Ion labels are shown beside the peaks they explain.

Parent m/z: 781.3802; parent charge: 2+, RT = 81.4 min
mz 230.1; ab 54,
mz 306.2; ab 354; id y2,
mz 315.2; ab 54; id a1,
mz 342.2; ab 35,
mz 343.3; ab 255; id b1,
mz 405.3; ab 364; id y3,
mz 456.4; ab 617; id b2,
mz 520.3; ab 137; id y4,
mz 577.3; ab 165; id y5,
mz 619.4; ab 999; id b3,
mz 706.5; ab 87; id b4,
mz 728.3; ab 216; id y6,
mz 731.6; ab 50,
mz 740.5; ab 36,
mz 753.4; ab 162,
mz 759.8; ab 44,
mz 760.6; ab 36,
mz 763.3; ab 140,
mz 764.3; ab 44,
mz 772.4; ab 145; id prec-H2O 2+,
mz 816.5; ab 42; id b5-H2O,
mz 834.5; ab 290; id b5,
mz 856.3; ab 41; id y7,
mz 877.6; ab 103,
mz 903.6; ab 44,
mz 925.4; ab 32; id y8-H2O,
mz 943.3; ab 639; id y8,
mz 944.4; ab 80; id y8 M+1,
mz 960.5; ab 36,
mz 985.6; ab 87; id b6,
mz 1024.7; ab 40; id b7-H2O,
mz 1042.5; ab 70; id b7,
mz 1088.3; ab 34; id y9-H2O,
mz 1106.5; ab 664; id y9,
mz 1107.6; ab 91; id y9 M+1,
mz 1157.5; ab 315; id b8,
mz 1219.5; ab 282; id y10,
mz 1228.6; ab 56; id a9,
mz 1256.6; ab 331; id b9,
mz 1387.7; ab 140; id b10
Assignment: (tmt)-ILYSQC(triox)GDVMR (prob. 0.90)
PTMs: a TMT 6/10/11-plex tag on the N-terminus and trioxidation on C6 | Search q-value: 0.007

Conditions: Organism(s): Homo sapiens. Conditions of this sample: fraction: 5. The peptides result from digestion with trypsin. Fragmentation: CID; instrument: Orbitrap Fusion Lumos. Fragment tolerance: 0.5 m/z.